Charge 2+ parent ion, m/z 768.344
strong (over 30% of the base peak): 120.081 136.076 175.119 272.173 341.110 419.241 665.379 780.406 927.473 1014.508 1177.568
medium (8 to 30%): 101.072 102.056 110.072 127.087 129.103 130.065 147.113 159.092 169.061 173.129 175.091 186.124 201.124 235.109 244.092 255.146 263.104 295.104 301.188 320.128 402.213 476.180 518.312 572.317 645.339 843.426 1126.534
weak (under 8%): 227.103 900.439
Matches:
#1 EGGDYSFDFVFPR - 99%
Chemical formula: C72H94N16O22 | Calculated mass: 1534.6729 Da | Share of listed intensity explained: 72% | Protein: PIH1 N-terminal domain-containing protein (Tb10.389.0670, Q388W0) | Residues: 71-83 | Precursor neutral mass: 1534.673 Da | Order taken from the database: E1-G3
Ion assignments: 1014.508 y8, 136.076 Imm-Y, 927.473 y7, 665.379 y5, 419.241 y3, 272.173 y2, 120.081 Imm-F, 780.406 y6, 341.110 b4-H2O, 175.119 y1, 1177.568 y9, 518.312 y4, 169.061 b2-H2O, 263.104 internal FD, 255.146 y2-NH3, 235.109 internal SF, 102.056 a1, 402.213 y3-NH3, 244.092 b3

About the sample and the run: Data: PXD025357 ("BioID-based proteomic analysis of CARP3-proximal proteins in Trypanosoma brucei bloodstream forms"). The origin of the sample is Trypanosoma brucei. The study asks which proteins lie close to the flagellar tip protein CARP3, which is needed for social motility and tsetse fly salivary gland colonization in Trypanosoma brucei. BioID streptavidin enrichment; short SDS-PAGE single band, reduction, alkylation, in-gel trypsin digest; nanoLC C18 108 min gradient on Q Exactive, positive mode, top-12 data-dependent HCD. Experimental condition: material: cells; time: bloodstream form. Digest: trypsin. Mass spectrometer: Q Exactive. These are deconvoluted peaks, so an ion of higher charge, the precursor included, can appear at its 1+ m/z.